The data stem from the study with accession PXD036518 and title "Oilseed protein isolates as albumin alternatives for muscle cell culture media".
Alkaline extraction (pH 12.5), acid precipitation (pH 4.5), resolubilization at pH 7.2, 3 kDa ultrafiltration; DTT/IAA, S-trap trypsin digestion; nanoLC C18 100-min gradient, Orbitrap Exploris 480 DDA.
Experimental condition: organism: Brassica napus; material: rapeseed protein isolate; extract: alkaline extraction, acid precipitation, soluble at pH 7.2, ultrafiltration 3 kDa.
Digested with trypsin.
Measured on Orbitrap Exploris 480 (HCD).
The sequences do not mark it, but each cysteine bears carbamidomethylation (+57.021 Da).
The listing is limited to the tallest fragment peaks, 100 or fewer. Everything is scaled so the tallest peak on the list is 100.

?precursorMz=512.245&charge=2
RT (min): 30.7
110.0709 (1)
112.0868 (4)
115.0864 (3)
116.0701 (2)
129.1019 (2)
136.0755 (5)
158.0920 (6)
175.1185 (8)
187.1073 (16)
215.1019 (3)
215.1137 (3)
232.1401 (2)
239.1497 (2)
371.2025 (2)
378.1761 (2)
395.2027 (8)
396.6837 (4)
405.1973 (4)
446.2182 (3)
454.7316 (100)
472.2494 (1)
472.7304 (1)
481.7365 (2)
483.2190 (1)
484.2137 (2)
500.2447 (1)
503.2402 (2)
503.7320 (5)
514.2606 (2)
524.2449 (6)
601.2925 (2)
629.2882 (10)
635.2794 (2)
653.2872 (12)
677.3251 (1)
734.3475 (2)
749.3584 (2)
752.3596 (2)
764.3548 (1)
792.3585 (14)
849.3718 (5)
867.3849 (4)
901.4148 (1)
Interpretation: DVREEYGR - firm
PTMs: none; Calculated mass: 1022.4781 Da; Share of listed intensity explained: 83%; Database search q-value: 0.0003; Measured neutral mass: 1022.475 Da
Fragment ions: y1 at 175.1185, y2 at 232.1401, y3 at 395.2027, y4 at 524.2449, y5 at 653.2872, y6++ at 405.1973, y7++ at 454.7316, b2 at 215.1019, b3 at 371.2025, b4 at 500.2447, b5 at 629.2882, b7 at 849.3718, y1-NH3 at 158.0920, y2-NH3 at 215.1137, y3-NH3 at 378.1761, y5-H2O at 635.2794, y7-NH3++ at 446.2182, b4-NH3 at 483.2190, a2 at 187.1073, a4 at 472.2494, a5 at 601.2925, parent-H2O++ at 503.2402, parent-NH3++ at 503.7320, internal-VREE at 514.2606, imm R-NH3 at 112.0868, imm Y at 136.0755